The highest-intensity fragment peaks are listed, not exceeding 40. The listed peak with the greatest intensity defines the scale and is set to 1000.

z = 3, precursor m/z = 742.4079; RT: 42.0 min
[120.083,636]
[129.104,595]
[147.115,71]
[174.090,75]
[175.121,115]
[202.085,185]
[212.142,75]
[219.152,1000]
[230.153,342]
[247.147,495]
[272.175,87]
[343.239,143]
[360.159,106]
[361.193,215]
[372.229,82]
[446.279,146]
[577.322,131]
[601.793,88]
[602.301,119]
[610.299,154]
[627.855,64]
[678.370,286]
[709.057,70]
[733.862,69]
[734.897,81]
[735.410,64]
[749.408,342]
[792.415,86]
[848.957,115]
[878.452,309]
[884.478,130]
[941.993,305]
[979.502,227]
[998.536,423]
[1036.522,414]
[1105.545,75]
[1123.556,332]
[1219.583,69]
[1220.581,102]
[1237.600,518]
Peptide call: TKIDALDVDEAQDRVIAGPAK
Estimated probability: 90%
Theoretical neutral mass: 2224.1699 Da | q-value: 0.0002 | Protein's organism: Carnobacterium divergens | Neutral mass: 2224.202 Da
Peak labels:
147.115,y1
372.229,y4
627.855,y12^2
734.897,y14^2
792.415,y15^2
848.957,y16^2
884.478,y17^2
941.993,y18^2
998.536,y19^2
230.153,b2
343.239,b3
129.104,y1-H2O
212.142,b2-H2O
Likely also present: FVNSGTEATMSALR [z=2] - y1 175.121, b2 247.147, b3 361.193, y4 446.279, y5 577.322, y6 678.370, y7 749.408, y8 878.452, y9 979.502, y10 1036.522, y11 1123.556, y12 1237.600

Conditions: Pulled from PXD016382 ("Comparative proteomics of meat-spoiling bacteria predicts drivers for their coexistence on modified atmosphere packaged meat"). Sample details: material: bacterial cells; medium: meat simulation medium; time: exponential growth phase. The enzyme used for digestion was trypsin. Acquisition details: instrument Q Exactive HF-X, fragmentation HCD.